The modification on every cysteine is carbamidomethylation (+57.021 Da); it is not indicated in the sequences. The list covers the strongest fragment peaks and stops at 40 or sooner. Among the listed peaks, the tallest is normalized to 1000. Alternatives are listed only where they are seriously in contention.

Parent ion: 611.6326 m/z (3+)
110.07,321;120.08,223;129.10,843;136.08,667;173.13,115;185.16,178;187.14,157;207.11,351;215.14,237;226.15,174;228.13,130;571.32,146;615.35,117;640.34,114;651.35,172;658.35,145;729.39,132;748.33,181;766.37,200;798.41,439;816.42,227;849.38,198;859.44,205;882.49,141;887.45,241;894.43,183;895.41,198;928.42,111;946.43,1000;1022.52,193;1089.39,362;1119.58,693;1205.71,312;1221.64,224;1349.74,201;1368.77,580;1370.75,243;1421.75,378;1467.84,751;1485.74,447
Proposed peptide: DRVSLSASAPTLDDEEK, probability 99%
Mods: none | Chemical formula: C75H125N21O32 | Theoretical neutral mass: 1831.8800 Da | Error: -2.2 ppm | Intensity explained: 32% | Cleavages seen: 7 of 16 | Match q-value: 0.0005 | From protein: Marginal zone B- and B1-cell-specific protein (Mzb1, Q9D8I1) | Protein's organism: Mus musculus | Neutral mass: 1831.876 Da | Stretches of unproven order: D1-L5, L12-K17
Ions assigned: y8 at 946.43, y1-H2O at 129.10, b8-H2O at 798.41, b9 at 887.45, b8 at 816.42, y7 at 849.38, y6 at 748.33, b5 at 571.32, b6 at 658.35, b7 at 729.39, b6-H2O at 640.34, y8-H2O at 928.42

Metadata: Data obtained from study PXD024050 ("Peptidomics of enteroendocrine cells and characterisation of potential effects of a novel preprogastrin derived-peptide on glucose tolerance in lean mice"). Origin (species): Mus musculus. Was there a digestion step? No, the peptides were measured without protease treatment. Analysis was carried out on Q Exactive.